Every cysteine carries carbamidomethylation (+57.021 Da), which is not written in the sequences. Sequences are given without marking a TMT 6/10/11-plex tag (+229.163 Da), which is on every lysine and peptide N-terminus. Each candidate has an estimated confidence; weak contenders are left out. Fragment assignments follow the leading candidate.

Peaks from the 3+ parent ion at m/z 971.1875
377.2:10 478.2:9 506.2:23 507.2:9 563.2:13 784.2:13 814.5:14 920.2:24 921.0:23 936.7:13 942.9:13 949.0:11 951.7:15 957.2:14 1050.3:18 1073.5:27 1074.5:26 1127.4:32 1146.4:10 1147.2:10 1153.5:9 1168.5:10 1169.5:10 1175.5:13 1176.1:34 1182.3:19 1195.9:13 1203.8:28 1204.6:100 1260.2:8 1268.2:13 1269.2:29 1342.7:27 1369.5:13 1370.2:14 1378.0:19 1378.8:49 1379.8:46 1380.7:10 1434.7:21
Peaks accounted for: y12 at 1073.5 | y19++ at 951.7 | y24++ at 1175.5 | y25++ at 1203.8 | y26++ at 1268.2 | b1 at 377.2 | b2 at 506.2 | b3 at 563.2 | b6 at 814.5 | b10 at 1168.5 | b12 at 1378.8 | b15++ at 920.2 | b20++ at 1146.4 | b26++ at 1369.5 | a2 at 478.2 | b2 13C at 507.2 | b12 13C at 1379.8
First choice: FEGPPGPVGTPLR[Dimethyl]FEGPIGQAGGGGFR
Probability correct: 0.30
Close rivals: nothing close
Neutral mass: 2910.541 Da

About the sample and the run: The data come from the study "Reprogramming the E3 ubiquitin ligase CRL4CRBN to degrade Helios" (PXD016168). Origin (species): Homo sapiens. Recorded for this sample: run type: fraction series; strain: Jurkat; material: cells; health: T-cell acute lymphoblastic leukemia cell line; time: 4 hours; tmt channels: vehicle (DMSO) x3, ALV1 1 µM, ALV2 1 µM; fraction: 6. Proteins were cut into peptides with trypsin. Recorded with CID fragmentation (instrument: Orbitrap Fusion Lumos). Fragment tolerance: 0.5 m/z.